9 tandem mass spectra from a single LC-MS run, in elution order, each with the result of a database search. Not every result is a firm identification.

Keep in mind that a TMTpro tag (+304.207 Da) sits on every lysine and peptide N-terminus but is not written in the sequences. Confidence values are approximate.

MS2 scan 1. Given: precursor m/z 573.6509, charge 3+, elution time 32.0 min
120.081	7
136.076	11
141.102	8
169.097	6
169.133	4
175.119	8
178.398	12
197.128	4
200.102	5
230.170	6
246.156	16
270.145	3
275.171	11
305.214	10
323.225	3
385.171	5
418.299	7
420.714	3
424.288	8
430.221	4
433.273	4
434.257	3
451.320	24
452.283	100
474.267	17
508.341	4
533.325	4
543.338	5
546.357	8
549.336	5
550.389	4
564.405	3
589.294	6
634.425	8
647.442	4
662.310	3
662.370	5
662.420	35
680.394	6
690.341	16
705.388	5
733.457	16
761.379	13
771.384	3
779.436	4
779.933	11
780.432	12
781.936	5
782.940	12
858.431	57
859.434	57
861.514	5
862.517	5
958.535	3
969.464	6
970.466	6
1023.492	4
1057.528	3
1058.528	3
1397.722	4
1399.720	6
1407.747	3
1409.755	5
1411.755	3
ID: FPIAQPATDVEAR (prob. 0.99)
Bond coverage: 11 of 12 | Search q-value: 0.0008
Fragment ions:
120.081	7	immonium F
136.076	11	?
141.102	8	internal PA-CO
169.097	6	internal PA
169.133	4	?
175.119	8	y1
178.398	12	?
197.128	4	?
200.102	5	internal AQ
230.170	6	?
246.156	16	y2
270.145	3	internal PAT
275.171	11	?
305.214	10	whole tag
323.225	3	?
385.171	5	internal PATD
418.299	7	?
420.714	3	y8-H2O 2+
424.288	8	a1
430.221	4	?
433.273	4	?
434.257	3	?
451.320	24	?
452.283	100	b1
474.267	17	y4
508.341	4	?
533.325	4	?
543.338	5	?
546.357	8	?
549.336	5	b2
550.389	4	?
564.405	3	?
589.294	6	y5
634.425	8	a3
647.442	4	?
662.310	3	?
662.370	5	?
662.420	35	b3
680.394	6	?
690.341	16	y6
705.388	5	?
733.457	16	b4
761.379	13	y7
771.384	3	?
779.436	4	?
779.933	11	?
780.432	12	?
781.936	5	?
782.940	12	?
858.431	57	y8
859.434	57	y8 isotope
861.514	5	b5
862.517	5	?
958.535	3	?
969.464	6	y9-NH3
970.466	6	y9-NH3 isotope
1023.492	4	?
1057.528	3	y10
1058.528	3	y10 isotope
1397.722	4	?
1399.720	6	?
1407.747	3	?
1409.755	5	?
1411.755	3	?

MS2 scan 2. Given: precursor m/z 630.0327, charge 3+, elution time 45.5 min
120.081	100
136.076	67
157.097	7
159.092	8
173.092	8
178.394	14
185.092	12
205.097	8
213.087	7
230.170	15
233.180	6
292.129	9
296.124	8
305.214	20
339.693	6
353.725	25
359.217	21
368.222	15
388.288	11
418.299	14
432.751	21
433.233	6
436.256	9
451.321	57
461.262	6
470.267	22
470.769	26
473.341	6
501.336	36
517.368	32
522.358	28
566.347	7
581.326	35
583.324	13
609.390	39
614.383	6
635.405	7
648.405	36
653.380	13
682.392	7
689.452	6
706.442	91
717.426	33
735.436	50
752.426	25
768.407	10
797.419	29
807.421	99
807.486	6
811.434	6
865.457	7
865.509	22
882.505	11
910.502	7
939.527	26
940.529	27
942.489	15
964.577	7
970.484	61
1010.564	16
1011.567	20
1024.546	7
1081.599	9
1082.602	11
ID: PVFSFGAATPSAK (prob. 0.99)
Bond coverage: 11 of 12 | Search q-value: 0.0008
Fragment ions:
120.081	100	immonium F
136.076	67	?
157.097	7	internal PS-CO
159.092	8	?
173.092	8	internal AT
178.394	14	?
185.092	12	internal PS
205.097	8	internal FG
213.087	7	?
230.170	15	?
233.180	6	?
292.129	9	internal SFG
296.124	8	?
305.214	20	whole tag
339.693	6	?
353.725	25	y4 2+
359.217	21	?
368.222	15	?
388.288	11	?
418.299	14	?
432.751	21	?
433.233	6	?
436.256	9	?
451.321	57	y1
461.262	6	?
470.267	22	?
470.769	26	?
473.341	6	a2
501.336	36	b2
517.368	32	?
522.358	28	y2
566.347	7	?
581.326	35	?
583.324	13	?
609.390	39	y3
614.383	6	?
635.405	7	?
648.405	36	b3
653.380	13	?
682.392	7	?
689.452	6	?
706.442	91	y4
717.426	33	b4-H2O
735.436	50	b4
752.426	25	?
768.407	10	?
797.419	29	?
807.421	99	?
807.486	6	y5
811.434	6	?
865.457	7	?
865.509	22	?
882.505	11	b5
910.502	7	?
939.527	26	b6
940.529	27	b6 isotope
942.489	15	?
964.577	7	?
970.484	61	?
1010.564	16	b7
1011.567	20	?
1024.546	7	?
1081.599	9	b8
1082.602	11	b8 isotope

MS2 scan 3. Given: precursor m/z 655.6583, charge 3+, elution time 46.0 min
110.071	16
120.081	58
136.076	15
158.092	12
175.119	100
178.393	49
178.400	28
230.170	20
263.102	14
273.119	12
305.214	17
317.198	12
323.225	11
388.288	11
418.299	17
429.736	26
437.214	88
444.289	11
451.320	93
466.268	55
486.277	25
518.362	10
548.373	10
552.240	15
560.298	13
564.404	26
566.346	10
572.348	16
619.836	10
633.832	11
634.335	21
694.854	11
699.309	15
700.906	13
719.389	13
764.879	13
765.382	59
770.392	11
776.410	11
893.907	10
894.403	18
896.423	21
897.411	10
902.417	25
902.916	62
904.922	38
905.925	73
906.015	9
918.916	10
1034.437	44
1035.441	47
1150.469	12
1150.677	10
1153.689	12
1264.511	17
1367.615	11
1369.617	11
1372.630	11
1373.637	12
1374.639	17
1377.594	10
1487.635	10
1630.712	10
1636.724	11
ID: RQLNDMGFFDFDR (prob. 0.99)
Bond coverage: 6 of 12 | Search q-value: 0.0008
Fragment ions:
110.071	16	?
120.081	58	immonium F
136.076	15	?
158.092	12	y1-NH3
175.119	100	y1
178.393	49	?
178.400	28	?
230.170	20	?
263.102	14	?
273.119	12	y2-NH3
305.214	17	whole tag
317.198	12	?
323.225	11	?
388.288	11	?
418.299	17	?
429.736	26	?
437.214	88	y3
444.289	11	?
451.320	93	?
466.268	55	b5 2+
486.277	25	?
518.362	10	?
548.373	10	?
552.240	15	y4
560.298	13	b7 2+
564.404	26	?
566.346	10	?
572.348	16	b2-NH3
619.836	10	?
633.832	11	b8 2+
634.335	21	?
694.854	11	?
699.309	15	y5
700.906	13	?
719.389	13	?
764.879	13	b10 2+
765.382	59	?
770.392	11	?
776.410	11	?
893.907	10	?
894.403	18	?
896.423	21	?
897.411	10	?
902.417	25	?
902.916	62	?
904.922	38	?
905.925	73	?
906.015	9	?
918.916	10	?
1034.437	44	y8
1035.441	47	y8 isotope
1150.469	12	?
1150.677	10	?
1153.689	12	?
1264.511	17	?
1367.615	11	?
1369.617	11	?
1372.630	11	?
1373.637	12	?
1374.639	17	?
1377.594	10	?
1487.635	10	y12-NH3
1630.712	10	?
1636.724	11	?

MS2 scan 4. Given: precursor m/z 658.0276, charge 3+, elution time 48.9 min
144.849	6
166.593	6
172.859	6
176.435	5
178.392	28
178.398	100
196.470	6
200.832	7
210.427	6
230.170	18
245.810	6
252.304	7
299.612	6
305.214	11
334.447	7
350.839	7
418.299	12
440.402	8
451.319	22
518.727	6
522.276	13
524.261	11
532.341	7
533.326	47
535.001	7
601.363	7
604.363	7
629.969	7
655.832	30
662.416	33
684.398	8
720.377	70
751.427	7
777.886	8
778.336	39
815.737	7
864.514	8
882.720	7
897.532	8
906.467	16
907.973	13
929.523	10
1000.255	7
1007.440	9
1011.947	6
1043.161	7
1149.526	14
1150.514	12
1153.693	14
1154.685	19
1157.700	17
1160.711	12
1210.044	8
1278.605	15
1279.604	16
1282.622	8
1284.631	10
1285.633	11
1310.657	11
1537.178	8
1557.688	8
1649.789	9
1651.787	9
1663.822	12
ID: LDPLGEPFDPNK, carrying a sodium ion in place of a proton (+21.982 Da) at an undetermined site (prob. 0.40)
Fragment ions:
144.849	6	?
166.593	6	?
172.859	6	?
176.435	5	?
178.392	28	?
178.398	100	?
196.470	6	?
200.832	7	?
210.427	6	?
230.170	18	?
245.810	6	?
252.304	7	?
299.612	6	?
305.214	11	whole tag
334.447	7	?
350.839	7	?
418.299	12	b1
440.402	8	?
451.319	22	y1
518.727	6	?
522.276	13	y6 2+
524.261	11	?
532.341	7	?
533.326	47	b2
535.001	7	?
601.363	7	?
604.363	7	?
629.969	7	?
655.832	30	?
662.416	33	y3
684.398	8	?
720.377	70	y10 2+
751.427	7	?
777.886	8	y11 2+
778.336	39	?
815.737	7	?
864.514	8	?
882.720	7	?
897.532	8	?
906.467	16	?
907.973	13	?
929.523	10	b6
1000.255	7	?
1007.440	9	?
1011.947	6	?
1043.161	7	?
1149.526	14	?
1150.514	12	?
1153.693	14	?
1154.685	19	?
1157.700	17	?
1160.711	12	?
1210.044	8	?
1278.605	15	?
1279.604	16	?
1282.622	8	?
1284.631	10	?
1285.633	11	?
1310.657	11	b9
1537.178	8	?
1557.688	8	?
1649.789	9	?
1651.787	9	?
1663.822	12	?

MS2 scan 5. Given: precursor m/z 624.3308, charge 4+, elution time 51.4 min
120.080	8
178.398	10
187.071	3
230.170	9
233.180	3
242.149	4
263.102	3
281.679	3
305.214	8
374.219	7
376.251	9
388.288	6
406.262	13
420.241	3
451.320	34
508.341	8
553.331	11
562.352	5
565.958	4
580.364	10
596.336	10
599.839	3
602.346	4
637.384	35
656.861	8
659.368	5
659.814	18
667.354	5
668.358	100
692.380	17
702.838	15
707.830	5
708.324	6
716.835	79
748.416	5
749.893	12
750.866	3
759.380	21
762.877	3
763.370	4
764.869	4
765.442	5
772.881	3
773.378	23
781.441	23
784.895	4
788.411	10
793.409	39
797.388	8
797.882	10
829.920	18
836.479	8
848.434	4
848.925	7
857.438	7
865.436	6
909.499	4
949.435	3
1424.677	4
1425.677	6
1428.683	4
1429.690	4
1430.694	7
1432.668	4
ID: unknown

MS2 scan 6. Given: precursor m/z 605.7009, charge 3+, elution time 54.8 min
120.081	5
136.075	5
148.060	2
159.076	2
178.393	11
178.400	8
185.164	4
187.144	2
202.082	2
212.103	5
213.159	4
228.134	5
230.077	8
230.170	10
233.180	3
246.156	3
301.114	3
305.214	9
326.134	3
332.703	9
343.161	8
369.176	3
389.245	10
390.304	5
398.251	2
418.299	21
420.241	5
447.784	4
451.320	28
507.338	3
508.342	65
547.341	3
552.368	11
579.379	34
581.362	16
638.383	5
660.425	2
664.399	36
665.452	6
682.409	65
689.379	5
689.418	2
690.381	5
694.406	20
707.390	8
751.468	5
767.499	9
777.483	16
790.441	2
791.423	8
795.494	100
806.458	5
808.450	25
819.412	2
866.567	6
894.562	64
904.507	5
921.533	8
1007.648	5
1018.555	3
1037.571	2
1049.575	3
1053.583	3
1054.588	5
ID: LYTLVINDAGK (prob. 0.99)
Bond coverage: 10 of 10 | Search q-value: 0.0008
Fragment ions:
120.081	5	?
136.075	5	immonium Y
148.060	2	?
159.076	2	?
178.393	11	?
178.400	8	?
185.164	4	internal LV-CO
187.144	2	?
202.082	2	internal ND-CO
212.103	5	?
213.159	4	internal LV
228.134	5	internal IN
230.077	8	internal ND
230.170	10	?
233.180	3	?
246.156	3	?
301.114	3	internal NDA
305.214	9	whole tag
326.134	3	?
332.703	9	?
343.161	8	internal IND
369.176	3	?
389.245	10	?
390.304	5	a1
398.251	2	?
418.299	21	b1
420.241	5	?
447.784	4	?
451.320	28	y1
507.338	3	?
508.342	65	y2
547.341	3	?
552.368	11	?
579.379	34	y3
581.362	16	b2
638.383	5	?
660.425	2	?
664.399	36	b3-H2O
665.452	6	?
682.409	65	b3
689.379	5	?
689.418	2	?
690.381	5	?
694.406	20	y4
707.390	8	?
751.468	5	?
767.499	9	a4
777.483	16	b4-H2O
790.441	2	y5-H2O
791.423	8	y5-NH3
795.494	100	b4
806.458	5	?
808.450	25	y5
819.412	2	?
866.567	6	a5
894.562	64	b5
904.507	5	y6-NH3
921.533	8	y6
1007.648	5	b6
1018.555	3	?
1037.571	2	?
1049.575	3	?
1053.583	3	?
1054.588	5	?

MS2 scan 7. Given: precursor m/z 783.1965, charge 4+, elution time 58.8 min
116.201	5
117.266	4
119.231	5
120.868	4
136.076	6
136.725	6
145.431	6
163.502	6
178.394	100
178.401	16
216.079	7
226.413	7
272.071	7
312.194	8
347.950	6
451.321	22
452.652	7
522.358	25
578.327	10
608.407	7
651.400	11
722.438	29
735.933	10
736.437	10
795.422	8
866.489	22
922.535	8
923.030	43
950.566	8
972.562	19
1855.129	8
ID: TQFGGGKSVGFGLVYNSVAEAK as its M+1 isotope (prob. 0.90)
Bond coverage: 8 of 21 | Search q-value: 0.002
Fragment ions:
116.201	5	?
117.266	4	?
119.231	5	?
120.868	4	?
136.076	6	immonium Y
136.725	6	?
145.431	6	?
163.502	6	?
178.394	100	?
178.401	16	?
216.079	7	?
226.413	7	?
272.071	7	?
312.194	8	?
347.950	6	?
451.321	22	y1
452.652	7	?
522.358	25	y2
578.327	10	?
608.407	7	?
651.400	11	y3
722.438	29	y4
735.933	10	b9 2+
736.437	10	b9 2+ isotope
795.422	8	?
866.489	22	b12 2+
922.535	8	?
923.030	43	b13 2+
950.566	8	?
972.562	19	b14 2+
1855.129	8	?

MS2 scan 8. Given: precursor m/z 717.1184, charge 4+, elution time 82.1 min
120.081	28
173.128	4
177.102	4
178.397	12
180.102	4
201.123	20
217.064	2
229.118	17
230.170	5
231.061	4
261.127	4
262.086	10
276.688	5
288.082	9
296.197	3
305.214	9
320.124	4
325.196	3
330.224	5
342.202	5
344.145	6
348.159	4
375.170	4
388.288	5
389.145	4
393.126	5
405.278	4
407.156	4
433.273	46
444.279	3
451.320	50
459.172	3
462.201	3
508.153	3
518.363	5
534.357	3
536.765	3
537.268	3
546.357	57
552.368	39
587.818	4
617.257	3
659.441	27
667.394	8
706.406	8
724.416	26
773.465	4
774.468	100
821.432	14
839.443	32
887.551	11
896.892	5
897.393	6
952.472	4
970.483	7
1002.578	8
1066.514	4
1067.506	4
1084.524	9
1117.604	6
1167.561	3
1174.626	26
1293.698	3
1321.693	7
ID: QLLDIDDGFLSLM(+15.99)NMDGDTK (prob. 0.99)
Bond coverage: 16 of 19 | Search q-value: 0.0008
Fragment ions:
120.081	28	immonium F
173.128	4	internal LS-CO
177.102	4	?
178.397	12	?
180.102	4	?
201.123	20	internal LS
217.064	2	?
229.118	17	internal LD
230.170	5	?
231.061	4	internal DD
261.127	4	internal LM(+15.99)
262.086	10	internal M(+15.99)N
276.688	5	y2 2+
288.082	9	internal DDG
296.197	3	?
305.214	9	whole tag
320.124	4	internal DGF
325.196	3	y3-H2O 2+
330.224	5	?
342.202	5	internal LLD
344.145	6	internal DID
348.159	4	internal SLM(+15.99)
375.170	4	internal LM(+15.99)N
388.288	5	?
389.145	4	?
393.126	5	internal M(+15.99)NM
405.278	4	a1
407.156	4	?
433.273	46	b1
444.279	3	?
451.320	50	y1
459.172	3	internal DIDD
462.201	3	internal SLM(+15.99)N
508.153	3	internal M(+15.99)NMD
518.363	5	a2
534.357	3	y2-H2O
536.765	3	?
537.268	3	?
546.357	57	b2
552.368	39	y2
587.818	4	?
617.257	3	?
659.441	27	b3
667.394	8	y3
706.406	8	y4-H2O
724.416	26	y4
773.465	4	?
774.468	100	b4
821.432	14	y5-H2O
839.443	32	y5
887.551	11	b5
896.892	5	?
897.393	6	?
952.472	4	y6-H2O
970.483	7	y6
1002.578	8	b6
1066.514	4	y7-H2O
1067.506	4	y7-NH3
1084.524	9	y7
1117.604	6	b7
1167.561	3	y8-CH4SO
1174.626	26	b8
1293.698	3	a9
1321.693	7	b9

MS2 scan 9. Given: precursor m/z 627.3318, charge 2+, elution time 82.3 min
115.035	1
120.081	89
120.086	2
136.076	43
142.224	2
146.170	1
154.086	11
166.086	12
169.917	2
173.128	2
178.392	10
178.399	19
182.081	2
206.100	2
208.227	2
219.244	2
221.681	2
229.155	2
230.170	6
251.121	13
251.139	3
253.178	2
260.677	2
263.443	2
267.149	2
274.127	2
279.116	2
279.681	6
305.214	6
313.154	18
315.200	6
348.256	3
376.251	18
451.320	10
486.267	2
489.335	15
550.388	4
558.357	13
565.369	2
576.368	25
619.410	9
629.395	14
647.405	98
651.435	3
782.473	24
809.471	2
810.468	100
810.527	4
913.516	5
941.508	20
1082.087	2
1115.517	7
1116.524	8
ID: ALSAYMFF (prob. 0.99)
Bond coverage: 7 of 7 | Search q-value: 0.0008
Fragment ions:
115.035	1	?
120.081	89	immonium F
120.086	2	?
136.076	43	immonium Y
142.224	2	?
146.170	1	?
154.086	11	?
166.086	12	y1
169.917	2	?
173.128	2	?
178.392	10	?
178.399	19	?
182.081	2	?
206.100	2	?
208.227	2	?
219.244	2	?
221.681	2	?
229.155	2	?
230.170	6	?
251.121	13	internal MF-CO
251.139	3	?
253.178	2	?
260.677	2	?
263.443	2	?
267.149	2	?
274.127	2	?
279.116	2	internal MF
279.681	6	?
305.214	6	whole tag
313.154	18	y2
315.200	6	?
348.256	3	a1
376.251	18	b1
451.320	10	?
486.267	2	?
489.335	15	b2
550.388	4	?
558.357	13	b3-H2O
565.369	2	?
576.368	25	b3
619.410	9	a4
629.395	14	b4-H2O
647.405	98	b4
651.435	3	?
782.473	24	a5
809.471	2	?
810.468	100	b5
810.527	4	?
913.516	5	a6
941.508	20	b6
1082.087	2	?
1115.517	7	?
1116.524	8	?

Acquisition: The sample analysed here came from Saccharomyces cerevisiae. Cells harvested by centrifugation, rinsed with 20% TCA, digested, TMT-labelled and multiplexed; proteome and phosphopeptide-enriched fractions analysed on Orbitrap Fusion Lumos and Orbitrap Eclipse. Experimental condition: strain: W303; material: cells; genotype: wild type; medium: YEPD (yeast extract, peptone, glucose); method: TMT isobaric labelling. Peptides were generated by digestion with trypsin. Fragmented by HCD.